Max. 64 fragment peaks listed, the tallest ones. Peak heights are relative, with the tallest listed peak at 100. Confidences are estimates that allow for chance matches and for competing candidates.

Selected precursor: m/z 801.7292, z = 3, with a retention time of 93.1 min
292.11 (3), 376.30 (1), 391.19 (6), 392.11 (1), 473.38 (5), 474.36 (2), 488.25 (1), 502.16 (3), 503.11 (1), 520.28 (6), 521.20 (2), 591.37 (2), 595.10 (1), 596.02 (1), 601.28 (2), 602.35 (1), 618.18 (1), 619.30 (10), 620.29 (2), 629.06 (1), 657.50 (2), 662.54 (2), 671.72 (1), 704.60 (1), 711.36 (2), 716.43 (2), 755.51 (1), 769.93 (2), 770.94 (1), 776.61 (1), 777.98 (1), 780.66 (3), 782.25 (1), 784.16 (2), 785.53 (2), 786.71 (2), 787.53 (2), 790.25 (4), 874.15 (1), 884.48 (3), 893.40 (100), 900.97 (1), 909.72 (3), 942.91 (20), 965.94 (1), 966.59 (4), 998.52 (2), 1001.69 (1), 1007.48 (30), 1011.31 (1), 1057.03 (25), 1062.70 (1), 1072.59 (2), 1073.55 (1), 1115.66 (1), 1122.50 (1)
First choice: C[Carbamidomethyl]MVEVPQELETSTGHSLEK[TMT6plex] [high]
Modified residues: carbamidomethylation on C1 and a TMT 6/10/11-plex tag on K19
Calculated monoisotopic mass: 2402.1661 Da
Precursor mass error: -0.1 ppm
Intensity explained: 74%
Bond coverage: 5 of 18
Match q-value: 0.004
Order not fixed by the main ion series: C1-M2, P6-Q7, E8-K19
Ion assignments:
780.66  y12++
942.91  y15++
1007.48  y16++
1057.03  y17++
292.11  b2
391.19  b3
520.28  b4
619.30  b5
502.16  b4-H2O
591.37  a5
893.40  b16++ or y14++
392.11  b3 iso1
521.20  b4 iso1
620.29  b5 iso1

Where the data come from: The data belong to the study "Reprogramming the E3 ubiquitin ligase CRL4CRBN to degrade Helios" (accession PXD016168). The sample was prepared from Homo sapiens. Sample details: run type: fraction series; strain: Jurkat; material: cells; health: T-cell acute lymphoblastic leukemia cell line; time: 4 hours; tmt channels: vehicle (DMSO) x3, ALV1 1 µM, ALV2 1 µM; fraction: 10. The proteins were cleaved with trypsin. Instrument: Orbitrap Fusion Lumos; fragmentation: CID. Fragment masses are of low resolution, good to about 0.5 m/z.